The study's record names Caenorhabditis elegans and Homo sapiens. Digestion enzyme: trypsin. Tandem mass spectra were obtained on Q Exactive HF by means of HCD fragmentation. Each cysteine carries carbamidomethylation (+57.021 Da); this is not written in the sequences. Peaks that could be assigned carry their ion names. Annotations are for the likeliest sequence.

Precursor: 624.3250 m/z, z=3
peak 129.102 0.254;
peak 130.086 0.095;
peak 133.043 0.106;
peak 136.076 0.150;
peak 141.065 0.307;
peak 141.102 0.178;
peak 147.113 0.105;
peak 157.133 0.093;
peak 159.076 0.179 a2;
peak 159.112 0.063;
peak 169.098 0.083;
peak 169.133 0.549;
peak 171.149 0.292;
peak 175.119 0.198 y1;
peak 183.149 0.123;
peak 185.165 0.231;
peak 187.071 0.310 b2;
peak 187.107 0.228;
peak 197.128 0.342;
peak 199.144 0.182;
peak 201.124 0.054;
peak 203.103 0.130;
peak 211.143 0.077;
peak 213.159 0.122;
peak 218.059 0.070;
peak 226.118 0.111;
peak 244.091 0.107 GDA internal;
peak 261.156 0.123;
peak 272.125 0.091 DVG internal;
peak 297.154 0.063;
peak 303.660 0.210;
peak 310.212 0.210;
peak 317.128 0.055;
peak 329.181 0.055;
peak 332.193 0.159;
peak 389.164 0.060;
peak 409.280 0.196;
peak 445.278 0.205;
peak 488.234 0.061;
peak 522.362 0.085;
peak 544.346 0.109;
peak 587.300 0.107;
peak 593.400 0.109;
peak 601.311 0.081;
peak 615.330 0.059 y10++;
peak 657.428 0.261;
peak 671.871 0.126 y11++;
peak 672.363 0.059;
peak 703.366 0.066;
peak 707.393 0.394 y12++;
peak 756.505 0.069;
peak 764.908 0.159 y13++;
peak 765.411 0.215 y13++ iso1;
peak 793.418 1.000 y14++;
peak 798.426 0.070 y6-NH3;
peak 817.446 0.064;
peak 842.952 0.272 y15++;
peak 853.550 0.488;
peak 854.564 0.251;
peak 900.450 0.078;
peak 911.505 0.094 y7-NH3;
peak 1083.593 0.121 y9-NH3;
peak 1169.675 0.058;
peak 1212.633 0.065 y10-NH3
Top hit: ADVGDALETALEQLNRR (prob. 99%)
Modified residues: none
Molecular formula: C77H131N25O29
Calculated monoisotopic mass: 1869.9545 Da
Mass error: -0.7 ppm
Matched intensity: 32%
Bond coverage: 7 of 16
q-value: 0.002
Protein's organism: Homo sapiens
Precursor neutral mass: 1869.953 Da